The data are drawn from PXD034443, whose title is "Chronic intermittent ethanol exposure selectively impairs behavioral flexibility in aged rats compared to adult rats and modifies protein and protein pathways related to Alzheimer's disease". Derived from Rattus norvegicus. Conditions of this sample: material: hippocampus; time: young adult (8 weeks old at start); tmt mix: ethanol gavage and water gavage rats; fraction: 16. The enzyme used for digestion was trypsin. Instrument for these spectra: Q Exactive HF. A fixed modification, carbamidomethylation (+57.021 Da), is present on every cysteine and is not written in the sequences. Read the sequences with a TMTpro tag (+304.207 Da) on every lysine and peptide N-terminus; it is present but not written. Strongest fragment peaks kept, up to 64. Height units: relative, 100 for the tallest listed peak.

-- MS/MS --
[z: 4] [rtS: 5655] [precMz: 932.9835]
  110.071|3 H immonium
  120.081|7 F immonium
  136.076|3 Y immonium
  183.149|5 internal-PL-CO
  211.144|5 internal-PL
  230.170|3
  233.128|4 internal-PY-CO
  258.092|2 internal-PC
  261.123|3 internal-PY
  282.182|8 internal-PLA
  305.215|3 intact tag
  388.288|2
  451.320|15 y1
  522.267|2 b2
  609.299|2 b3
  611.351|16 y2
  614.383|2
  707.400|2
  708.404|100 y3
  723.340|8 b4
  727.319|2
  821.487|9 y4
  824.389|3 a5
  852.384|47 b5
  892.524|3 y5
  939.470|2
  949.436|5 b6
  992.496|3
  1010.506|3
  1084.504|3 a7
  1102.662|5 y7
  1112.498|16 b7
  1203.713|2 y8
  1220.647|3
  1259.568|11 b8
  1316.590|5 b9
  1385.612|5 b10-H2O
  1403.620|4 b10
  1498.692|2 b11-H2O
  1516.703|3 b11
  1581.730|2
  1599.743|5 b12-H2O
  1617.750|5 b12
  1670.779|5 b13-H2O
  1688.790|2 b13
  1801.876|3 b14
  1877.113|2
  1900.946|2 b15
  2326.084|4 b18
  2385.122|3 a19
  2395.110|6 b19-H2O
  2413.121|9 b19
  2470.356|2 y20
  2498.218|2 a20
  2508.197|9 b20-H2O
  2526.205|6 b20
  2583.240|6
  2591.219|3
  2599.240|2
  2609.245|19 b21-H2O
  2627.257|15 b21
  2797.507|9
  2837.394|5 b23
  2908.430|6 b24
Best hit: GCSNEPYFGSLTALVCQHSITPLALPCK (0.99)
Molecular formula: C152[13C]14H264N38[15N]4O48S3 | Calculated mass: 3727.9021 Da | Intensity explained: 90% | Backbone bonds with an ion: 23 of 27 | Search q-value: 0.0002 | Neutral mass: 3727.905 Da | Order not shown by the fragments: G1-C2, C16-H18, P22-L23